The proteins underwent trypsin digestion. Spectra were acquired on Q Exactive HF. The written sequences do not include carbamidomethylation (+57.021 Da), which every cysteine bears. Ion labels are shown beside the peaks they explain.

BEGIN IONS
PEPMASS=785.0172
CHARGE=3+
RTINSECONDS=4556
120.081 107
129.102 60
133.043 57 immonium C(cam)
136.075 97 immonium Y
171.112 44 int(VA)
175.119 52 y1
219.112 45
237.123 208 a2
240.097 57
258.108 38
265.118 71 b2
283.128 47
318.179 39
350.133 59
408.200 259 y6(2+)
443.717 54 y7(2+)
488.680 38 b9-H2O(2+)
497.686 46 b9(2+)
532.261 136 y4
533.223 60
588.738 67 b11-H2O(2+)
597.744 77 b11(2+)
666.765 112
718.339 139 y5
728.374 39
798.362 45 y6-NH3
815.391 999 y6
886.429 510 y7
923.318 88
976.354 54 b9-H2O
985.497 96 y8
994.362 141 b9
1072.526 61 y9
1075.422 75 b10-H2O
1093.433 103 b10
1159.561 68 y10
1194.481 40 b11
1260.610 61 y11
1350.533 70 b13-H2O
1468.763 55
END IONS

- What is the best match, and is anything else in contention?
  * TYCGSHSNSVTSSVAPWGNWR | near certain

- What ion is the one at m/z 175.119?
  Peak at m/z 175.119, assigned y1: the last residue (R), charge 1+.

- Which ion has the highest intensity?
  The ion observed at m/z 815.391 is y6. It represents the last 6 residues (PWGNWR), charge 1+.